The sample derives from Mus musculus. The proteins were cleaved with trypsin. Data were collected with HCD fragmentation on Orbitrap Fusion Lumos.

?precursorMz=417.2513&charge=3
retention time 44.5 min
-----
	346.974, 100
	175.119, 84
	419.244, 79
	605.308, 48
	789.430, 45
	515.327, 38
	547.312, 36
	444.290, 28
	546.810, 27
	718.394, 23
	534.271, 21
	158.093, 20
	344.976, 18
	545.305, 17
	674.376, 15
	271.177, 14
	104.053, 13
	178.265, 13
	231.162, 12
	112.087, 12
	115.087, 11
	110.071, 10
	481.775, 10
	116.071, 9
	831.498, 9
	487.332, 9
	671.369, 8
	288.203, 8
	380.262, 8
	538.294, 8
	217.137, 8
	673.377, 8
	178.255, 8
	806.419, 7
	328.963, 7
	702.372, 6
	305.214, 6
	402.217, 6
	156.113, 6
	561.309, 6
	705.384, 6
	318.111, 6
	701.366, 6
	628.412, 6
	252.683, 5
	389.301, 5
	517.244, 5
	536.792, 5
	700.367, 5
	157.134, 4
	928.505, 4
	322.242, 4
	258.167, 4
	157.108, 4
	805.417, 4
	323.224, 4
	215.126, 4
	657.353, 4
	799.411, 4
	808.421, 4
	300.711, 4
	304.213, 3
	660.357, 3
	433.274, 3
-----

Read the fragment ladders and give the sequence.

With m/z 417.2513 and charge 3+, the precursor has a neutral mass of 1248.732 Da.

y-ion series, C-terminus onward, starting at 19.018 (water plus a proton):
y1 175.119: +156.101 = R
y2 288.203: +113.084 = L/I
y3 419.244: +131.041 = M
y4 534.271: +115.027 = D
y5 605.308: +71.037 = A
y6 718.394: +113.086 = L/I
y7 789.430: +71.036 = A
From the final y ion to the full peptide (MH+): 460.31 = R with the terminal +304.21

The match is (tmtpro)-RAIADMLR (calculated mass 1248.730 Da). These steps cannot tell L from I.

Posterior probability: 0.99
Marked peaks:
| m/z | ion |
|---|---|
| 175.119 | y1 |
| 288.203 | y2 |
| 419.244 | y3 |
| 534.271 | y4 |
| 605.308 | y5 |
| 718.394 | y6 |
| 789.430 | y7 |
| 231.162 | b1^2 |
| 323.224 | b3^2 |
| 831.498 | b5 |
| 481.775 | b6^2 |
| 157.108 | y1-H2O |
| 158.093 | y1-NH3 |
| 271.177 | y2-NH3 |
| 402.217 | y3-NH3 |
| 517.244 | y4-NH3 |
| 701.366 | y6-NH3 |
| 515.327 | b2-NH3 |
| 258.167 | b2-NH3^2 |
| 628.412 | b3-NH3 |
| 318.111 | int. ADM |
| 104.053 | immonium M |
| 112.087 | immonium R-NH3 |
| 305.214 | tag ion |